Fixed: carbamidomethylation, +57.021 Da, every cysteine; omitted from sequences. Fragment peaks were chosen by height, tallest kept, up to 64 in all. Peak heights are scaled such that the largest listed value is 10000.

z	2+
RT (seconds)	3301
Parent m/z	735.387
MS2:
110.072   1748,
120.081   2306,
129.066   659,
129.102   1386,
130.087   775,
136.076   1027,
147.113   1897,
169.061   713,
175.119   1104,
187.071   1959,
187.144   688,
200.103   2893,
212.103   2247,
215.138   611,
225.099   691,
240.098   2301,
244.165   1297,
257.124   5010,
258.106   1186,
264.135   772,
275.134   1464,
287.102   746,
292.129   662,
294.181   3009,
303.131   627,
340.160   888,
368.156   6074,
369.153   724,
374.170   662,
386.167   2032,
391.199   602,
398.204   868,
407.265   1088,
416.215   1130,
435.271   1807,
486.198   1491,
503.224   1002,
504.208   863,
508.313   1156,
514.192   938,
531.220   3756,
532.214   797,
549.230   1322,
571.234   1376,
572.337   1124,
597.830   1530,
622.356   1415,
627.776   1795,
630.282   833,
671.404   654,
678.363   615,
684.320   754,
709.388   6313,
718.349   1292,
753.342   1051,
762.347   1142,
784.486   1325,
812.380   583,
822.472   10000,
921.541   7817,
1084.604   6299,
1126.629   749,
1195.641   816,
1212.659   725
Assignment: EGAQYVLSNTLFK
Match confidence: very strong
Modified residues: none
Calculated monoisotopic mass: 1468.7562 Da
Bond coverage: 11 of 12
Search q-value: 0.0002
Protein match: Lipocalin/cytosolic fatty-acid binding domain-containing protein (PSYICH_LOCUS10249, A0A9P0CXM5)
Protein positions: 48-60
Measured neutral mass: 1468.759 Da
Order taken from the database: E1-G2
Identified fragments: 120.081 -> immonium F; 129.066 -> internal GA; 129.102 -> y1-H2O; 130.087 -> y1-NH3; 136.076 -> immonium Y; 147.113 -> y1; 169.061 -> b2-H2O; 187.071 -> b2; 187.144 -> internal TL-CO; 200.103 -> internal AQ; 215.138 -> internal TL; 240.098 -> b3-H2O; 257.124 -> internal GAQ; 258.106 -> b3; 264.135 -> internal QY-CO; 292.129 -> internal QY; 294.181 -> y2; 303.131 -> internal SNT; 368.156 -> b4-H2O; 386.167 -> b4; 391.199 -> internal QYV; 407.265 -> y3; 416.215 -> internal LSNT; 508.313 -> y4; 531.220 -> b5-H2O; 549.230 -> b5; 597.830 -> y10-H2O++; 622.356 -> y5; 630.282 -> b6-H2O; 709.388 -> y6; 822.472 -> y7; 921.541 -> y8; 1084.604 -> y9; 1195.641 -> y10-NH3; 1212.659 -> y10

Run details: The origin of the sample is Psylliodes chrysocephalus. Recorded for this sample: material: whole body, adult females (pool of 4). Digestion enzyme: trypsin. The fragmentation method was HCD, and the measurements were made on Q Exactive.